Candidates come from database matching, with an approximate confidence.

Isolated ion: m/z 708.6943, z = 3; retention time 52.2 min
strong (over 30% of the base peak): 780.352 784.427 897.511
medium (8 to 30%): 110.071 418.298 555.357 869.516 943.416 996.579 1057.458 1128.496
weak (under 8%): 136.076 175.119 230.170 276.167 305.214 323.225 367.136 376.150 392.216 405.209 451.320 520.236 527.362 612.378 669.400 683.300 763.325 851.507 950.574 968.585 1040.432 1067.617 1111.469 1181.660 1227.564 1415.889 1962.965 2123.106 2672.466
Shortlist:
1) [TMTpro]-LHGGDLVANYPYDETR - firm, 99%
Chemical formula: C88[13C]7H143N23[15N]2O30
Explained intensity: 93%
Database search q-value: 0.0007
From protein: Carboxypeptidase E (Cpe, P15087)
Measured neutral mass: 2123.061 Da
Residues the ladder does not order: none
Assignments:
110.071 → immonium H
136.076 → immonium Y
175.119 → y1
276.167 → y2
305.214 → whole tag
367.136 → HGGD internal
376.150 → PYD internal
405.209 → y3
418.298 → b1
520.236 → y4
527.362 → a2
555.357 → b2
612.378 → b3
669.400 → b4
683.300 → y5
763.325 → y6-NH3
780.352 → y6
784.427 → b5
869.516 → a6
897.511 → b6
943.416 → y7
968.585 → a7
996.579 → b7
1040.432 → y8-NH3
1057.458 → y8
1067.617 → b8
1111.469 → y9-NH3
1128.496 → y9
1181.660 → b9
1227.564 → y10

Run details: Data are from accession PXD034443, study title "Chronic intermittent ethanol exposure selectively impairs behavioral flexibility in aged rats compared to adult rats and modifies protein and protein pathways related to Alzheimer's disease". The sample derives from Rattus norvegicus. Young adult (8 weeks) and aged (70 weeks) rats received ethanol or water by gavage every other day ten times, then were tested for spatial memory and behavioral flexibility. Hippocampal proteomes and phosphoproteomes were compared between ethanol- and water-treated rats within each age group using TMTpro multiplexing, with one plex per age group fractionated into many runs. Sample details: material: hippocampus; time: aged (70 weeks old at start); tmt mix: ethanol gavage and water gavage rats; fraction: 20. enzyme=trypsin. Run on Q Exactive HF.